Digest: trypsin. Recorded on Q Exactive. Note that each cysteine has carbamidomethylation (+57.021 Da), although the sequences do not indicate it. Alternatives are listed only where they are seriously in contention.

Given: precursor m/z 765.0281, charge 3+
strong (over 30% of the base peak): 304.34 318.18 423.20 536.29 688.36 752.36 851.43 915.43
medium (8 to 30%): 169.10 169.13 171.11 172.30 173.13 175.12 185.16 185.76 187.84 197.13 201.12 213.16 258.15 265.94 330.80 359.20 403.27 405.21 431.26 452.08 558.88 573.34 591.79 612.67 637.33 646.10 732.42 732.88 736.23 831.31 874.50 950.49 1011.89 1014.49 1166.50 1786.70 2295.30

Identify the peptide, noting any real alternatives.
- LGFISPSCCGSLVYDTLTM[+15.9949]R, firm, 99%

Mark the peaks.
915.43 is y7, 851.43 is y7-CH4SO, 752.36 is y6, 688.36 is y6-CH4SO, 318.18 is b3, 423.20 is y3, 536.29 is y4, 573.34 is y5-CH4SO, 359.20 is y3-CH4SO, 175.12 is y1, 1014.49 is y8, 950.49 is y8-CH4SO, 258.15 is internal GSL, 405.21 is internal GFIS, 637.33 is y5, 171.11 is b2, 403.27 is a4, 1166.50 is b11, 431.26 is b4

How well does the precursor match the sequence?
From the calculated m/z, 765.0269, an error of +1.6 ppm follows.

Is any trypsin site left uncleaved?
It has none.